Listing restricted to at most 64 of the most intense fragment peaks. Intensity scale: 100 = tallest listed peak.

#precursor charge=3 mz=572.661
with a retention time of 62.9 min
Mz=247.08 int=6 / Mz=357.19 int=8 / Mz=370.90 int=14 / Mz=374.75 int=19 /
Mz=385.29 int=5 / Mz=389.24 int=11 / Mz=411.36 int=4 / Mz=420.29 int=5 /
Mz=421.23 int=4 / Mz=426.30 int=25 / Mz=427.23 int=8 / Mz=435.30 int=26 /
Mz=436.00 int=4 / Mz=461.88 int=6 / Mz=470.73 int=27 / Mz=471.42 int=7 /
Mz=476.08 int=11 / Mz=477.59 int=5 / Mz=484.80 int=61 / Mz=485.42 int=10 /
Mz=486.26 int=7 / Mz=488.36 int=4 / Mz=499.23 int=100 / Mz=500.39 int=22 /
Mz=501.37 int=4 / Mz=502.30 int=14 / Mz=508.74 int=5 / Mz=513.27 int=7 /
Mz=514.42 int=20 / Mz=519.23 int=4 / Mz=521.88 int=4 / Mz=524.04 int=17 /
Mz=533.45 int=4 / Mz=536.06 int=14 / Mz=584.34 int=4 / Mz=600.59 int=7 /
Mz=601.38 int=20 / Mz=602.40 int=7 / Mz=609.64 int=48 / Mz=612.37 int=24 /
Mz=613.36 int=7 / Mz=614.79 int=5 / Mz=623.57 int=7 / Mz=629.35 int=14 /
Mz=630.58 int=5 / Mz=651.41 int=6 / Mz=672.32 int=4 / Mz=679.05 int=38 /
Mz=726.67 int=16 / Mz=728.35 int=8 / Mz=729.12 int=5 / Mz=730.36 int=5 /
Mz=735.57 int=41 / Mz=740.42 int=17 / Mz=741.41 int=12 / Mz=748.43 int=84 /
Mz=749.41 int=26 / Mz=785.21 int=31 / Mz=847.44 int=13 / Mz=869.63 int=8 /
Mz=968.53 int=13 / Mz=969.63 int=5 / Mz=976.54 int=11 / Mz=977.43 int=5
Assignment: VQRDIKEVPYKIVE, secure, 99%
Theoretical neutral mass: 1714.9618 Da
Share of listed intensity explained: 67%
Cleavages seen: 10 of 13
Residues whose order the peaks leave open: V1-D4
Labelled peaks:
Mz=247.08 int=6 assignment=y2 / Mz=357.19 int=8 assignment=unknown / Mz=370.90 int=14 assignment=b6(2+) / Mz=374.75 int=19 assignment=y6(2+) /
Mz=385.29 int=5 assignment=unknown / Mz=389.24 int=11 assignment=unknown / Mz=411.36 int=4 assignment=unknown / Mz=420.29 int=5 assignment=unknown /
Mz=421.23 int=4 assignment=unknown / Mz=426.30 int=25 assignment=b7-18(2+) / Mz=427.23 int=8 assignment=unknown / Mz=435.30 int=26 assignment=b7(2+) /
Mz=436.00 int=4 assignment=unknown / Mz=461.88 int=6 assignment=unknown / Mz=470.73 int=27 assignment=unknown / Mz=471.42 int=7 assignment=unknown /
Mz=476.08 int=11 assignment=unknown / Mz=477.59 int=5 assignment=unknown / Mz=484.80 int=61 assignment=b8(2+) / Mz=485.42 int=10 assignment=unknown /
Mz=486.26 int=7 assignment=unknown / Mz=488.36 int=4 assignment=y4 / Mz=499.23 int=100 assignment=b4 / Mz=500.39 int=22 assignment=b4+i /
Mz=501.37 int=4 assignment=unknown / Mz=502.30 int=14 assignment=unknown / Mz=508.74 int=5 assignment=unknown / Mz=513.27 int=7 assignment=unknown /
Mz=514.42 int=20 assignment=unknown / Mz=519.23 int=4 assignment=unknown / Mz=521.88 int=4 assignment=unknown / Mz=524.04 int=17 assignment=unknown /
Mz=533.45 int=4 assignment=b9(2+) / Mz=536.06 int=14 assignment=unknown / Mz=584.34 int=4 assignment=a5 / Mz=600.59 int=7 assignment=unknown /
Mz=601.38 int=20 assignment=unknown / Mz=602.40 int=7 assignment=unknown / Mz=609.64 int=48 assignment=y10(2+) / Mz=612.37 int=24 assignment=b5 /
Mz=613.36 int=7 assignment=b5+i / Mz=614.79 int=5 assignment=b10(2+) / Mz=623.57 int=7 assignment=unknown / Mz=629.35 int=14 assignment=unknown /
Mz=630.58 int=5 assignment=unknown / Mz=651.41 int=6 assignment=y5 / Mz=672.32 int=4 assignment=unknown / Mz=679.05 int=38 assignment=b11(2+) /
Mz=726.67 int=16 assignment=unknown / Mz=728.35 int=8 assignment=unknown / Mz=729.12 int=5 assignment=unknown / Mz=730.36 int=5 assignment=unknown /
Mz=735.57 int=41 assignment=b12(2+) / Mz=740.42 int=17 assignment=b6 / Mz=741.41 int=12 assignment=unknown / Mz=748.43 int=84 assignment=y6 /
Mz=749.41 int=26 assignment=y6+i / Mz=785.21 int=31 assignment=b13(2+) / Mz=847.44 int=13 assignment=y7 / Mz=869.63 int=8 assignment=unknown /
Mz=968.53 int=13 assignment=b8 / Mz=969.63 int=5 assignment=b8+i / Mz=976.54 int=11 assignment=y8 / Mz=977.43 int=5 assignment=y8+i

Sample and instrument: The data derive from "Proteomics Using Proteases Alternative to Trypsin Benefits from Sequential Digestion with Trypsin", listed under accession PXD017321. The material is from Schizosaccharomyces pombe OY26. Instrument = LTQ Orbitrap Elite; fragmentation = CID. Fragment tolerance: 0.5 m/z.